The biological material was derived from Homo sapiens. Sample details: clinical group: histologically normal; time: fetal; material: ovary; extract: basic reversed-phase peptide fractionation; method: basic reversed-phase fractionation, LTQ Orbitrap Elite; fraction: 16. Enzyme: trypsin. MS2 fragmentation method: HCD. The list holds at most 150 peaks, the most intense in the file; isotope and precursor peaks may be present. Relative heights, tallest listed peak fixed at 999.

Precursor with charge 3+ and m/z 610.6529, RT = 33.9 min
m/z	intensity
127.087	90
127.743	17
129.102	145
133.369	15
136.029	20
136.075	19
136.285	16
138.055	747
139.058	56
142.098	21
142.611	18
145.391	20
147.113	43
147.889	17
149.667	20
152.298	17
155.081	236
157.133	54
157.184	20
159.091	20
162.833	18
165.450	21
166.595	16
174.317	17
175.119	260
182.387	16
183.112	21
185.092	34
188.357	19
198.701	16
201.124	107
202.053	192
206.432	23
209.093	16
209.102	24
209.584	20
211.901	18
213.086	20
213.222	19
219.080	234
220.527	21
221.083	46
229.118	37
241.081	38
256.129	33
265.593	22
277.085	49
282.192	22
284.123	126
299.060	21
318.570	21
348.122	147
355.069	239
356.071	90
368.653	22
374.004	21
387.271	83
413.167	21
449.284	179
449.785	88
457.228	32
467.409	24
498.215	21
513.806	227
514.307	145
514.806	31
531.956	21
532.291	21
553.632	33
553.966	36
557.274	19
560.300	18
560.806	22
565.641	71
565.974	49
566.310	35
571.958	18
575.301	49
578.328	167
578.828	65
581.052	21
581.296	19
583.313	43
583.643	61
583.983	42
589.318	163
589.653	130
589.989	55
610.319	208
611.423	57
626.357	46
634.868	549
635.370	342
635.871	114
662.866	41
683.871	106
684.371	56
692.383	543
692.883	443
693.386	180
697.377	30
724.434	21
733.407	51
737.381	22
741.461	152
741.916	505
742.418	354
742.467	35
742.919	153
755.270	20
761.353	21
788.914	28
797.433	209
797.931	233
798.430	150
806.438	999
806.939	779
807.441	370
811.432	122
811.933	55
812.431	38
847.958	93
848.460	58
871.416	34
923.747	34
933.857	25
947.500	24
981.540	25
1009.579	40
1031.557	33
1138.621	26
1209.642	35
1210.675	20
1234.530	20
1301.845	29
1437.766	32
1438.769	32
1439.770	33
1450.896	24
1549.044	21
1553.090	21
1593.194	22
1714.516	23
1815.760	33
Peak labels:
155.081	b(2)-CH4SO
175.119	y(1)
201.124	internal EV-CO
219.080	b(2)
229.118	internal EV
277.085	internal M(ox)E
284.123	b(3)-CH4SO
348.122	b(3)
387.271	y(3)
449.284	y(7)++
449.785	y(7)++ 13C
457.228	internal EVDI
498.215	b(5)-CH4SO
513.806	y(8)++
514.307	y(8)++ 13C
514.806	y(8)++ 13C2
578.328	y(9)++
578.828	y(9)++ 13C
589.318	parent-CH4SO+++
589.653	parent-CH4SO+++ 13C
589.989	parent-CH4SO+++ 13C2
626.357	y(10)-NH3++
634.868	y(10)++
635.370	y(10)++ 13C
635.871	y(10)++ 13C2
683.871	y(11)-NH3++
684.371	y(11)-NH3++ 13C
692.383	y(11)++
692.883	y(11)++ 13C
693.386	y(11)++ 13C2
724.434	y(6)-NH3
733.407	y(12)-NH3++
741.461	y(6)
741.916	y(12)++
742.418	y(12)++ 13C
742.467	y(6) 13C
742.919	y(12)++ 13C2
797.433	y(13)-H2O++
797.931	y(13)-NH3++
798.430	y(13)-NH3++ 13C
806.438	y(13)++
806.939	y(13)++ 13C
807.441	y(13)++ 13C2
1009.579	y(8)-NH3
1138.621	y(9)-NH3
Best hit: AM(ox)EVDIEERPKELVR (confident)
Modifications: oxidation on M2; Elemental formula: C77H132N22O27S; Monoisotopic mass: 1828.9353 Da; Precursor mass error: +0.9 ppm; Intensity explained: 67%; Bond coverage: 10 of 14; Protein: Nucleolar protein 16 (NOP16, Q9Y3C1); Measured neutral mass: 1828.937 Da; Residues whose order the peaks leave open: A1-M2, P10-E12, L13-V14